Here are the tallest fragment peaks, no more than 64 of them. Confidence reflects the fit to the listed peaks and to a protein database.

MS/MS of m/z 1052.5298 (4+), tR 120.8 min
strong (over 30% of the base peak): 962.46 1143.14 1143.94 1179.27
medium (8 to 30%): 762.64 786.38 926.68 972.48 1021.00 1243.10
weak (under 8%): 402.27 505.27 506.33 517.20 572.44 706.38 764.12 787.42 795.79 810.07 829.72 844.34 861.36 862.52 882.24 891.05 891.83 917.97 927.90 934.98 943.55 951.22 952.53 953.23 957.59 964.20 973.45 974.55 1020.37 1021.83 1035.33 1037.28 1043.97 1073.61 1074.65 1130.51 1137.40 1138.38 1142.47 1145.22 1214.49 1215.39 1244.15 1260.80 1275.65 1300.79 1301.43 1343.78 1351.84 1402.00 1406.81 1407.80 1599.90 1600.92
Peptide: [+229.1629]-DNLTLWTSDMTTDGAAPAPQAAGEEK[+229.1629]AEEVSGEK[+229.1629]
Conf.: 0.90
Not ruled out: none close
PTMs: a TMT 6/10/11-plex tag on the N-terminus, a TMT 6/10/11-plex tag on K26 and a TMT 6/10/11-plex tag on K34
Chemical formula: C171[13C]12H291N42[15N]3O65S
Cleavages seen: 10 of 33
From protein: 14-3-3 protein epsilon (PAPYR_2795, A0ABQ8UP39)
Location: 228-261
Organism: Paratrimastix pyriformis
Order not fixed by the main ion series: D1-L3, T4-L5, S8-D9, T11-D13, G14-A15, P17-G32, E33-K34
Explained peaks: 505.27 (y2) | 572.44 (b3) | 762.64 (y18 3+) | 786.38 (b5) | 787.42 (b5 isotope) | 926.68 (b15 2+) | 972.48 (b6) | 973.45 (b6 isotope) | 1073.61 (b7) | 1142.47 (b8-H2O) | 1143.14 (y18 2+) | 1243.10 (y21 2+) | 1275.65 (b9) | 1406.81 (b10) | 1407.80 (b10 isotope)

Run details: Taxonomy: Paratrimastix pyriformis. Conditions of this sample: material: cells; tmt channels: differential centrifugation subcellular fractions (LOPIT). Peptides were generated by digestion with trypsin. Acquisition details: instrument Orbitrap Fusion, fragmentation CID. Fragment m/z values are accurate only to about 0.5.